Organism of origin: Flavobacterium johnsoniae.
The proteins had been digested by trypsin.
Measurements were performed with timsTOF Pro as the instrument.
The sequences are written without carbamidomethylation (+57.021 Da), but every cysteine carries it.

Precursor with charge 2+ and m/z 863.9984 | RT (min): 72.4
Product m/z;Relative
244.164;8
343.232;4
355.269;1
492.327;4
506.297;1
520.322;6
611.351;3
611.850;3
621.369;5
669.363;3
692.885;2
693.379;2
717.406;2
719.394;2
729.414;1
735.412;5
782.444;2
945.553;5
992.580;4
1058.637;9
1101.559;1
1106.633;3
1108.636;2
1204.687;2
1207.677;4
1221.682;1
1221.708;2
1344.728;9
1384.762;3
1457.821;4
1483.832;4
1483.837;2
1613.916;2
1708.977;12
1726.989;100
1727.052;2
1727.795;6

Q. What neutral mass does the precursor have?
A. Subtract 1.00728 from the m/z and multiply the result by 2: 1725.982 Da.

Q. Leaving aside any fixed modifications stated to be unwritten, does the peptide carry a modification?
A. No modification to report.

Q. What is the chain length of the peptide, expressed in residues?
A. Residues: 15.

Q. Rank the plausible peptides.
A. IGVLHTNPILYYVPK (near certain)

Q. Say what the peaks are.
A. 244.164 (y2), 343.232 (y3), 506.297 (y4), 669.363 (y5), 782.444 (y6), 992.580 (y8), 1106.633 (y9), 1207.677 (y10), 1344.728 (y11), 1457.821 (y12), 729.414 (y12^2+), 1613.916 (y14), 520.322 (b5), 621.369 (b6), 735.412 (b7), 945.553 (b9), 1058.637 (b10), 1221.708 (b11), 611.351 (b11^2+), 1384.762 (b12), 692.885 (b12^2+), 1483.832 (b13), 717.406 (b7-H2O), 1204.687 (b11-NH3), 492.327 (a5), 1726.989 (prec), 611.850 (b11^2+ 13C)

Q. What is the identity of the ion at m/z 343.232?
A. That peak, m/z 343.232, is y3: the last 3 residues (VPK), charge 1+.

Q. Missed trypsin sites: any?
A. Count: 0.

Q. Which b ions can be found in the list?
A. b5, b6, b7, b9, b10, b11, b12 and b13.